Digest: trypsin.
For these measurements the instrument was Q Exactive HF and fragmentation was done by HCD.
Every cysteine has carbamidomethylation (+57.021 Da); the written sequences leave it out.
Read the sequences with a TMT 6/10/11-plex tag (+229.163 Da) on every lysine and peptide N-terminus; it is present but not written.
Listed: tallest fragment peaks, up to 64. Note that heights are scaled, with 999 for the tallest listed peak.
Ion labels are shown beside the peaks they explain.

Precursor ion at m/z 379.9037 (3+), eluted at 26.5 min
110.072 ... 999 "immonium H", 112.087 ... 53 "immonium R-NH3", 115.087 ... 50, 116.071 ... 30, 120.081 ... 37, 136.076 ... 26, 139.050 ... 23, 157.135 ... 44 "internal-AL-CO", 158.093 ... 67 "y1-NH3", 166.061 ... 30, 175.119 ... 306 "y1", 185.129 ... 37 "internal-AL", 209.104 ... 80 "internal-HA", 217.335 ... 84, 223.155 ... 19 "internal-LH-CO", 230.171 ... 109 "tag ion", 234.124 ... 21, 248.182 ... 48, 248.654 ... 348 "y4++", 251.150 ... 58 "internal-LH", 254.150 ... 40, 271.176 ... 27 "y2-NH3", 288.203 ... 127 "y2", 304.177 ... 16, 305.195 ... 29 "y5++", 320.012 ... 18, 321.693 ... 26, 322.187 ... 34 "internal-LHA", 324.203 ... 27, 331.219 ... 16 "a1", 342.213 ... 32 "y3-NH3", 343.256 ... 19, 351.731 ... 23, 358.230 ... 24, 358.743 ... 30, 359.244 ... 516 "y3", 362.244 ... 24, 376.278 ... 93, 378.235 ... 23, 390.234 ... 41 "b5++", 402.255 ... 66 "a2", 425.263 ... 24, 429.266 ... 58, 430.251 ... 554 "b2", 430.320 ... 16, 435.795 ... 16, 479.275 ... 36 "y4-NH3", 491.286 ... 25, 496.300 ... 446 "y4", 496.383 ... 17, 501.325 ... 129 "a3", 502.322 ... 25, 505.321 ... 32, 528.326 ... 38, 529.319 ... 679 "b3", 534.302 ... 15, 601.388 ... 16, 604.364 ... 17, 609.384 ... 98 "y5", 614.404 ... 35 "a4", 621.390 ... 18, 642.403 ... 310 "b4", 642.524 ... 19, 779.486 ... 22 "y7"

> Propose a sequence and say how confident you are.
EAVLHALR - 99%

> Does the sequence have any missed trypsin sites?
Zero.